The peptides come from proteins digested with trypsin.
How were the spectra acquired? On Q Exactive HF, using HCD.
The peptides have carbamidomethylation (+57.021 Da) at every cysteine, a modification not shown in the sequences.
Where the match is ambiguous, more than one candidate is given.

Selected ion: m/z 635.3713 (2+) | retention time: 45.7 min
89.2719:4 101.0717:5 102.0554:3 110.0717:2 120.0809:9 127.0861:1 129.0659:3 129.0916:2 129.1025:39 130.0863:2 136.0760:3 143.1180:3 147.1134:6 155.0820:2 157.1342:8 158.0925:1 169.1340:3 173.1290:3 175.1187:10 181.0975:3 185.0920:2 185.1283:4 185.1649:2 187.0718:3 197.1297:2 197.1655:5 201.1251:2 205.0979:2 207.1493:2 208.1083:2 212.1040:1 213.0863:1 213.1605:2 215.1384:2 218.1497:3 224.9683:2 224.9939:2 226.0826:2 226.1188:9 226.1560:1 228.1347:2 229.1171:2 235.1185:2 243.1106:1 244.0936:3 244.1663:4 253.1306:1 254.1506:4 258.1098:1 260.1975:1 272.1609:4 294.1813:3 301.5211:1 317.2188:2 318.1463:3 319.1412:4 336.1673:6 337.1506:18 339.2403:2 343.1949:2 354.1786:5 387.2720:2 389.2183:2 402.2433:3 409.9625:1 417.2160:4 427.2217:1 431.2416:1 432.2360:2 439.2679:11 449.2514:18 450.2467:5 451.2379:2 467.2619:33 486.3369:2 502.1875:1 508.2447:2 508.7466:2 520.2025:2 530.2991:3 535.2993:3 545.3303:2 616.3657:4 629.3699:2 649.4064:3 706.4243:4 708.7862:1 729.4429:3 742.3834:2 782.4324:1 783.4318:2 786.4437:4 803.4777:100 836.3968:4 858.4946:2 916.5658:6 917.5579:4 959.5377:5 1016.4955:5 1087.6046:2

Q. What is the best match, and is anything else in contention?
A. (pyro)-QNKLPGYVLVR [0.99]

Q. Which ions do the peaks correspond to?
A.
101.0717: immonium Q
127.0861: internal-PG-CO
136.0760: immonium Y
155.0820: internal-PG
158.0925: y_1-NH3
175.1187: y_1
185.1649: internal-VL-CO
213.1605: internal-VL
226.0826: b_2
318.1463: internal-PGY
336.1673: b_3-H2O
337.1506: b_3-NH3
339.2403: internal-KLP
354.1786: b_3
387.2720: y_3
402.2433: y_7++
417.2160: internal-PGYV
439.2679: a_4
449.2514: b_4-H2O
467.2619: b_4
486.3369: y_4
530.2991: internal-PGYVL
629.3699: internal-PGYVLV
649.4064: y_5
706.4243: y_6
786.4437: y_7-NH3
803.4777: y_7
916.5658: y_8
Likely interfering peptide: ALQTELALDVAK/2 at m/z 636.37, with y_1 147.1134, b_2 185.1283, y_2 218.1497, y_3 317.2188, y_5 545.3303, y_6 616.3657, y_8 858.4946, y_9 959.5377, y_10 1087.6046